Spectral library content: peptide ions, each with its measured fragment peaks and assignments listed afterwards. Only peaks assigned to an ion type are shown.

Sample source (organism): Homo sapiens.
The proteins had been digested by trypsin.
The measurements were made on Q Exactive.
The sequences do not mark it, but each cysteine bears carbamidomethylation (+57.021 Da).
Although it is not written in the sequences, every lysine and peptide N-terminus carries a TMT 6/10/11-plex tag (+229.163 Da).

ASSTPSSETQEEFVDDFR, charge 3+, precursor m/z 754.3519
120.080 ... 31 (imm F)
157.097 ... 4 (int(PS-CO))
158.092 ... 9 (y1-NH3)
167.081 ... 9 (int(PS-H2O))
175.119 ... 23 (y1)
185.092 ... 7 (int(PS))
199.071 ... 5 (int(SE-H2O))
212.102 ... 6 (int(TQ-H2O))
217.081 ... 6 (int(SE))
230.113 ... 10 (int(TQ))
230.170 ... 15 (cleaved tag)
240.097 ... 4 (int(QE-H2O))
241.081 ... 11 (int(EE-H2O))
249.123 ... 4 (int(EF-CO))
258.108 ... 5 (int(QE))
259.092 ... 7 (int(EE))
273.211 ... 6 (a1)
277.118 ... 3 (int(EF))
301.206 ... 11 (b1)
305.160 ... 10 (y2-NH3)
322.186 ... 100 (y2)
359.155 ... 3 (int(ETQ))
360.243 ... 3 (a2)
388.238 ... 14 (b2)
437.213 ... 17 (y3)
447.275 ... 6 (a3)
457.259 ... 9 (b3-H2O)
475.270 ... 30 (b3)
548.323 ... 24 (a4)
552.240 ... 12 (y4)
558.307 ... 22 (b4-H2O)
576.318 ... 80 (b4)
651.308 ... 10 (y5)
732.407 ... 8 (a6)
742.391 ... 9 (b6-H2O)
760.401 ... 20 (b6)
798.375 ... 17 (y6)
819.438 ... 6 (a7)
829.424 ... 12 (b7-H2O)
847.434 ... 11 (b7)
909.407 ... 4 (y7-H2O)
927.417 ... 15 (y7)
948.478 ... 5 (a8)
976.475 ... 12 (b8)
1038.448 ... 3 (y8-H2O)
1056.461 ... 11 (y8)
1167.493 ... 5 (y9-NH3)
1184.518 ... 4 (y9)
1285.570 ... 3 (y10)
Assignment confidence: near certain, 99%

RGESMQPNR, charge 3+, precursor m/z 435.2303
112.087 ... 23 (imm R-NH3)
158.092 ... 24 (y1-NH3)
175.119 ... 88 (y1)
193.639 ... 11 (b1++)
212.103 ... 23 (int(PN))
222.150 ... 7 (b2++)
230.170 ... 24 (cleaved tag)
272.135 ... 27 (y2-NH3)
286.672 ... 18 (b3++)
289.162 ... 18 (y2)
330.188 ... 22 (b4++)
369.188 ... 38 (y3-NH3)
386.215 ... 100 (y3)
395.707 ... 26 (b5++)
426.266 ... 18 (b2-NH3)
451.225 ... 9 (b6-NH3++)
459.737 ... 29 (b6++)
496.263 ... 9 (y4-H2O)
497.246 ... 27 (y4-NH3)
514.274 ... 12 (y4)
555.309 ... 51 (b3-NH3)
572.337 ... 10 (b3)
642.341 ... 66 (b4-NH3)
645.313 ... 16 (y5)
659.366 ... 15 (b4)
732.345 ... 14 (y6)
762.415 ... 18 (a5)
773.384 ... 9 (b5-NH3)
790.408 ... 23 (b5)
918.411 ... 11 (y8)
Assignment confidence: near certain, 99%

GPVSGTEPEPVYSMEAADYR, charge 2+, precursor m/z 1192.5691
136.075 ... 16 (imm Y)
158.092 ... 5 (y1-NH3)
169.133 ... 15 (int(PV-CO))
175.118 ... 34 (y1)
197.128 ... 10 (int(PV))
199.107 ... 6 (int(EP-CO))
227.102 ... 10 (int(EP))
230.170 ... 88 (cleaved tag)
251.102 ... 8 (int(YS))
259.196 ... 8 (a1)
287.191 ... 23 (b1)
321.155 ... 14 (y2-NH3)
338.181 ... 100 (y2)
423.221 ... 5 (int(PEPV))
455.318 ... 29 (a3)
483.312 ... 10 (b3)
542.351 ... 5 (a4)
570.345 ... 14 (b4)
595.283 ... 14 (y5)
627.366 ... 18 (b5)
700.419 ... 15 (a6)
728.413 ... 14 (b6)
829.462 ... 13 (a7)
839.439 ... 6 (b7-H2O)
857.458 ... 26 (b7)
1055.559 ... 6 (a9)
1083.549 ... 16 (b9)
1279.666 ... 7 (b11)
1301.583 ... 14 (y11)
1527.680 ... 7 (y13)
Assignment confidence: near certain, 99%

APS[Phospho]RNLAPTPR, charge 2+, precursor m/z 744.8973
112.087 ... 6 (imm R-NH3)
158.092 ... 4 (y1-NH3)
175.119 ... 12 (y1)
230.170 ... 44 (cleaved tag)
255.145 ... 18 (y2-NH3)
272.171 ... 12 (y2)
273.212 ... 18 (a1)
301.207 ... 24 (b1)
453.245 ... 3 (y4-NH3)
461.277 ... 4 (b7-H3PO4++)
470.271 ... 5 (y4)
541.308 ... 6 (y5)
545.807 ... 11 (y10-H3PO4++)
560.325 ... 5 (b9-H3PO4++)
623.382 ... 3 (b4-H3PO4)
654.393 ... 4 (y6)
695.907 ... 100 (prec-H3PO4++)
768.432 ... 6 (y7)
921.544 ... 7 (b7-H3PO4)
1119.637 ... 6 (b9-H3PO4)
Assignment confidence: near certain, 99%

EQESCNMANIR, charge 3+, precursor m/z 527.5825
133.043 ... 10 (imm C(cam))
158.092 ... 8 (y1-NH3)
175.119 ... 23 (y1)
230.170 ... 100 (cleaved tag)
331.217 ... 12 (a1)
359.212 ... 43 (b1)
402.245 ... 9 (y3)
473.282 ... 21 (y4)
487.270 ... 23 (b2)
588.316 ... 7 (a3)
604.323 ... 10 (y5)
616.313 ... 20 (b3)
685.334 ... 7 (b4-H2O)
703.344 ... 8 (b4)
718.365 ... 9 (y6)
Assignment confidence: near certain, 99%